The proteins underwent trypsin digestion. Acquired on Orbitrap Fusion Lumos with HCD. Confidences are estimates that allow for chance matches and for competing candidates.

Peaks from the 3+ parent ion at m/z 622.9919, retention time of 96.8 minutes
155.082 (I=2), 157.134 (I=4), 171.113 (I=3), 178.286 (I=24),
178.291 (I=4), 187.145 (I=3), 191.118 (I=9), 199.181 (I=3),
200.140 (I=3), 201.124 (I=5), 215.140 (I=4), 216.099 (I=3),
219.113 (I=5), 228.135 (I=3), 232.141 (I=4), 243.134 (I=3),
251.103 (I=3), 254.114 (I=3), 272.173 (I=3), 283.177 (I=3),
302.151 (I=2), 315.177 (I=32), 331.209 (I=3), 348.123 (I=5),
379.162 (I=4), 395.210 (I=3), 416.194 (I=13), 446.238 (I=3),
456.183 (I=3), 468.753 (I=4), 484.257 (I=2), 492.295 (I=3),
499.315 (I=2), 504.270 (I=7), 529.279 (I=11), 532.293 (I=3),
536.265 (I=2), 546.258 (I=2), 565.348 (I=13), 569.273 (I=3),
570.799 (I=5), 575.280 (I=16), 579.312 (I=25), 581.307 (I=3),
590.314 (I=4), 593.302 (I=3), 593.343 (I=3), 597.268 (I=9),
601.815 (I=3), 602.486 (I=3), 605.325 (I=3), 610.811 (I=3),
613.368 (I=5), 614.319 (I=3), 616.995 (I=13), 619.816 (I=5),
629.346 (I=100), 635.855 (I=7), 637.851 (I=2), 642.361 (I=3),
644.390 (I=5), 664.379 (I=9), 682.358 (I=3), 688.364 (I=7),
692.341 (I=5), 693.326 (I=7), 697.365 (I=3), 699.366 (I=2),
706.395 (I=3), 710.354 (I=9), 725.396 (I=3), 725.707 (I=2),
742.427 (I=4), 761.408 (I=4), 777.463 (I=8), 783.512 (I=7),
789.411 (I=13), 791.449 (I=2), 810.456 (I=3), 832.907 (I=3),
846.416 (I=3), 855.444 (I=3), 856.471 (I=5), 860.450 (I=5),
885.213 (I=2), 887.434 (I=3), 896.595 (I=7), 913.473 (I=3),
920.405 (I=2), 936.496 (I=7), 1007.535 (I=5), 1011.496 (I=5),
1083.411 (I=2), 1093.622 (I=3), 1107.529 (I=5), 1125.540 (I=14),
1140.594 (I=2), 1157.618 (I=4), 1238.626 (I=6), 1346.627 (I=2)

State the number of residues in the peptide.
Residue count: 16.

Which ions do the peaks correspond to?
| m/z | ion |
|---|---|
| 272.173 | y2 +PR |
| 532.293 | y4 +M[Oxidation]L |
| 629.346 | y5 +P |
| 315.177 | y5^2 |
| 742.427 | y6 +I |
| 856.471 | y7 +N |
| 1157.618 | y10 +PGF |
| 579.312 | y10^2 |
| 635.855 | y11^2 +L |
| 219.113 | b2 +AF |
| 597.268 | b5 +TNY |
| 710.354 | b6 +L |
| 1011.496 | b9 +PGF |
| 1125.540 | b10 +N |
| 1238.626 | b11 +I |
| 565.348 | y5-64 |
| 283.177 | y5-64^2 |
| 1093.622 | y10-64 |
| 1140.594 | y10-17 |
| 570.799 | y10-17^2 |
| 302.151 | b3-18 |
| 416.194 | b4-18 |
| 692.341 | b6-18 |
| 693.326 | b6-17 |
| 846.416 | b8-18 |
| 1107.529 | b10-18 |
| 191.118 | a2 |
| 569.273 | a5 |
| 682.358 | a6 |
| 616.995 | parent-18^3 |
| 155.082 | PG internal |
| 200.140 | NI-28 internal |
| 216.099 | TN internal |
| 228.135 | NI internal |
| 379.162 | TNY internal |
| 529.279 | PGFNI internal |

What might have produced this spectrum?
AFTNYLPGFNIPM[Oxidation]LPR (0.99)

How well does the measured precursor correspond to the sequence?
Calculation gives m/z 622.9906, hence an error of +2.2 ppm.

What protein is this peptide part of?
Exoribonuclease 2 (rnb, Q8X7D6), residues 249 to 264.

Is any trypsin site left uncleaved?
No, none.